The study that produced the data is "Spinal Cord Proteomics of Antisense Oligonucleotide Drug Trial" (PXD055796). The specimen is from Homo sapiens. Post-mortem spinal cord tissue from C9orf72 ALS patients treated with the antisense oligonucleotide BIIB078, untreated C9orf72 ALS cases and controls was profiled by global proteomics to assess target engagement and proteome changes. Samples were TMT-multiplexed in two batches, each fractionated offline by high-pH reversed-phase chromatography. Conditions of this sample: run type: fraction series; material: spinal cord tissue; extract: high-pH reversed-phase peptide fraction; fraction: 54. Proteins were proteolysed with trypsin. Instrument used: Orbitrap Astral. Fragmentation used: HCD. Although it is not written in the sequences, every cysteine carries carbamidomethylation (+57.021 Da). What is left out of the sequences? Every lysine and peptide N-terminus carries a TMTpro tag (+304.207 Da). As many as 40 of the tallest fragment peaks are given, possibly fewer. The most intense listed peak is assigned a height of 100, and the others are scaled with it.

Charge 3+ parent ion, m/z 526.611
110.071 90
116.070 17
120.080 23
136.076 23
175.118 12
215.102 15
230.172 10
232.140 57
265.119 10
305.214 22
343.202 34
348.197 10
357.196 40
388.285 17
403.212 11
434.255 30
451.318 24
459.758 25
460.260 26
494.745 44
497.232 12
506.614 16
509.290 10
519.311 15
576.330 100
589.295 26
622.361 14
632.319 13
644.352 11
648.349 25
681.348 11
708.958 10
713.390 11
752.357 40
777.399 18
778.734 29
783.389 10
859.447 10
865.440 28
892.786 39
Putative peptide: VDGHLYELDGR
Match confidence: 0.99
Modifications: only the fixed ones
Cleavages seen: 7 of 10
Identified fragments: [(110.071, "imm. H"), (136.076, "imm. Y"), (175.118, "y1"), (232.140, "y2"), (305.214, "tag ion"), (348.197, "b4-H2O^2+"), (357.196, "b4^2+"), (519.311, "b2"), (576.330, "b3"), (589.295, "y5"), (713.390, "b4"), (752.357, "y6"), (865.440, "y7")]